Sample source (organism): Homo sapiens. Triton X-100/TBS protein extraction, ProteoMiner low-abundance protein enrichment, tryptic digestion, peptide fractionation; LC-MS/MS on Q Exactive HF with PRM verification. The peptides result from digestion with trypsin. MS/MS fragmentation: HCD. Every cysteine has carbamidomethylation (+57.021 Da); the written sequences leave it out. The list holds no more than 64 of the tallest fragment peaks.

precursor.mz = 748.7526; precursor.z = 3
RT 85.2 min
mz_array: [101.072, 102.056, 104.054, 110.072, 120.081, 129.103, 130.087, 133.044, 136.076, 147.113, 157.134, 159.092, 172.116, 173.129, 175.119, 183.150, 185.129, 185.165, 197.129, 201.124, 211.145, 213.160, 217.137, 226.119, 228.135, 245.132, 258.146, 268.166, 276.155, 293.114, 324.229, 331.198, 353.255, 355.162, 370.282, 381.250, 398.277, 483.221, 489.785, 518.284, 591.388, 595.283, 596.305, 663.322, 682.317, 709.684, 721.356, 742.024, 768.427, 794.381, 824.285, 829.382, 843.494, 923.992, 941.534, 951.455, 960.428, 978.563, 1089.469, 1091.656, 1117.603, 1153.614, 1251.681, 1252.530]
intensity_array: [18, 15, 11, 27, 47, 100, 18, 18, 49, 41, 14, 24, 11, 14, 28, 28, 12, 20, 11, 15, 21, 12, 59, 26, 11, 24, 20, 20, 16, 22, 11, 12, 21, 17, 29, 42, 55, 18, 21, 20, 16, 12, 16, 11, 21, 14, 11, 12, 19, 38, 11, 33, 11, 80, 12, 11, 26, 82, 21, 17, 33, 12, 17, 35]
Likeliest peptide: KIGVPQEQLCLPLHILEEK, fairly confident, 90%
PTMs: only the fixed ones
Elemental formula: C101H170N26O29S
Theoretical neutral mass: 2243.2348 Da
Matched intensity: 46%
Bonds covered: 8 of 18
Organism: Homo sapiens
Measured neutral mass: 2243.236 Da
Order not fixed by the main ion series: K1-V4, P5-L9, P12-L13, H14-I15, L16-E17
Peak assignments: imm Q at 101.07, imm E at 102.06, imm H at 110.07, y1-H2O at 129.10, y1-NH3 at 130.09, imm C(cam) at 133.04, y1 at 147.11, y2-H2O at 258.15, y2 at 276.16, internal LPL at 324.23, internal PQE at 355.16, a4 at 370.28, b4-NH3 at 381.25, b4 at 398.28, internal PQEQ at 483.22, y8++ at 489.79, y4 at 518.28, internal PQEQL at 596.31, y6 at 768.43, y15++ at 923.99, y8 at 978.56, y9 at 1091.66, b10 at 1153.61, y10 at 1251.68